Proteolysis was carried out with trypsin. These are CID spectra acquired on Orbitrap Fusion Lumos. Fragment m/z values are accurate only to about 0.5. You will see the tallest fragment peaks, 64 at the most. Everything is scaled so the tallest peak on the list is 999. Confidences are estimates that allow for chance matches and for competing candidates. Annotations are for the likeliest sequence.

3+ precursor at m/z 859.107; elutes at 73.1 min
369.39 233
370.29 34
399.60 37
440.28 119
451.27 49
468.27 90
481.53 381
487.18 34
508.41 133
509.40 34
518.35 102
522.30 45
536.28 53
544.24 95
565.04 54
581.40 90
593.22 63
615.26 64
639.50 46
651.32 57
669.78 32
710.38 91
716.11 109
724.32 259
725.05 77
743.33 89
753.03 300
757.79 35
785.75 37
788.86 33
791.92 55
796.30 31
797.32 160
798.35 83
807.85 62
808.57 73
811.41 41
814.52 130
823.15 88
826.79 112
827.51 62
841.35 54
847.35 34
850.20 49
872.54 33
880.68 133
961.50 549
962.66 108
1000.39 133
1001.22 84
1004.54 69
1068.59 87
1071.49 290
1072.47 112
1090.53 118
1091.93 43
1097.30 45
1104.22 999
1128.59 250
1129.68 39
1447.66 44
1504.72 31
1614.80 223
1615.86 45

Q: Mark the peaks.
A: {"y3+": 369.39, "y3+ isotope": 370.29, "y4+": 440.28, "y9++": 481.53, "b3+": 518.35, "b4+": 615.26, "y6+": 639.50, "y13++": 724.32, "b5+ or b12++": 743.33, "y14++": 753.03, "y15++": 788.86, "b13++": 807.85, "b6+": 814.52, "y16-H2O++": 872.54, "y9+": 961.50, "y9+ isotope": 962.66, "b17++": 1004.54, "b18++": 1068.59, "b8+": 1071.49, "b8+ isotope": 1072.47, "y10+": 1090.53, "b19++": 1104.22, "b9+": 1128.59, "b9+ isotope": 1129.68, "y13+": 1447.66, "y14+": 1504.72, "b13+": 1614.80, "b13+ isotope": 1615.86}

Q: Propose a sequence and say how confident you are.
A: [+304.2071]-AAAPQAWAGPMEEPPQAQAPPR
Confidence: confident, 99%
Alternatives: none in contention

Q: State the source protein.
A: Drebrin (DBN1, Q16643), residues 391 to 412.

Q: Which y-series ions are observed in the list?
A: y3, y4, y6, y9, y10, y13, y14 and y15.

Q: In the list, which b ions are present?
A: b3, b4, b6, b8, b9, b13, b17, b18 and b19.

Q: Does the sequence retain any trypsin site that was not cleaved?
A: Zero.